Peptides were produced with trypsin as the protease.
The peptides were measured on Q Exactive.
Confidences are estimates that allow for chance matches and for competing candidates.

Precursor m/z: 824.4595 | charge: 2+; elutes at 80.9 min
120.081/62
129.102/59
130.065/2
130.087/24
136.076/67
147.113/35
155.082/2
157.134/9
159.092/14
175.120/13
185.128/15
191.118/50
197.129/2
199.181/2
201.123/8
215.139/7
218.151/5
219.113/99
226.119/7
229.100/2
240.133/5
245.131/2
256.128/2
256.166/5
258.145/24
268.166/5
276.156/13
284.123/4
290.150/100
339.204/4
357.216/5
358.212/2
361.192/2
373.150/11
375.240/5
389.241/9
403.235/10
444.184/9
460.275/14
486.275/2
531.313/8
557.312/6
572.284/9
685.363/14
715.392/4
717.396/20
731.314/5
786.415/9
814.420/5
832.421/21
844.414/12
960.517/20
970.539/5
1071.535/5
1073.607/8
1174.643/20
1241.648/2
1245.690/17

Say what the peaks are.
y1 at 147.113, y2 at 276.156, y3 at 389.241, y4 at 460.275, y5 at 531.313, y6 at 717.396, y7 at 832.421, y8 at 960.517, y9 at 1073.607, y10 at 1174.643, y11 at 1245.690, b2 at 219.113, b3 at 290.150, b4 at 403.235, y1-H2O at 129.102, y1-NH3 at 130.087, y2-H2O at 258.145, y7-H2O at 814.420, b6-H2O at 557.312, b12-H2O at 1241.648, a2 at 191.118, a4 at 375.240, int AL-CO at 157.134, int AL at 185.128, int TI-H2O at 197.129, int TI at 215.139, int ALA at 256.166, int IKD at 357.216, int DWA at 373.150, imm(F) at 120.081, imm(W) at 159.092

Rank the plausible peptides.
AFALATIKDWAALEK (prob. 99%)

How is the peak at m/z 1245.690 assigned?
The ion y11 accounts for m/z 1245.690: the last 11 residues (ATIKDWAALEK), charge 1+.